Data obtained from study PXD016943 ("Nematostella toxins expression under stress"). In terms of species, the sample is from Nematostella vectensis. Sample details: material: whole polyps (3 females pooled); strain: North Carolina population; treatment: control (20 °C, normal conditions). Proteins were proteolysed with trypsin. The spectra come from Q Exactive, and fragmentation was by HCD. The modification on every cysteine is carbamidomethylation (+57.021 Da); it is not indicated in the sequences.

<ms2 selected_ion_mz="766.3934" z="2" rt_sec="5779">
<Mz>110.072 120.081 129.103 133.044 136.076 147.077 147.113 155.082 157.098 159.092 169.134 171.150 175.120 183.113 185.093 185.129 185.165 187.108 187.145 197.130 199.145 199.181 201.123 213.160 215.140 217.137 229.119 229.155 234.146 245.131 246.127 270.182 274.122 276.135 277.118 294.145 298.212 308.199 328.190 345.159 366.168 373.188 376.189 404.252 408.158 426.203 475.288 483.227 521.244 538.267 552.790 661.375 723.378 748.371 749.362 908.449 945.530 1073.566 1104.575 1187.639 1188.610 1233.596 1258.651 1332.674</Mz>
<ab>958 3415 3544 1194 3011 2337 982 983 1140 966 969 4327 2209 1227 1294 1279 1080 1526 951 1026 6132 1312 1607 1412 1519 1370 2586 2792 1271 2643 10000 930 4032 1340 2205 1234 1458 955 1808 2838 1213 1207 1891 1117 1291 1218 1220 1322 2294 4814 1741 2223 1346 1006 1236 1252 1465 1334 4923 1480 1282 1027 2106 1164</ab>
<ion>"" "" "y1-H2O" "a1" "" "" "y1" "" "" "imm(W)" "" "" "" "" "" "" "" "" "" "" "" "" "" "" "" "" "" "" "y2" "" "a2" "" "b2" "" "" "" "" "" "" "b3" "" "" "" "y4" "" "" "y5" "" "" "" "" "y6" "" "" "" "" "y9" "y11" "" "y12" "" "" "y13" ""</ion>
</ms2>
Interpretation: CLANGANGIWAGLSK 0.99
Calculated monoisotopic mass: 1530.7613 Da
Precursor mass error: +7.1 ppm
Bond coverage: 9 of 14
From protein: Uncharacterized protein (NEMVEDRAFT_v1g246312, A7SN52)
Location: 266-280
Species: Nematostella vectensis
Residues the ladder does not order: C1-L2, G5-A6, N7-I9, G12-L13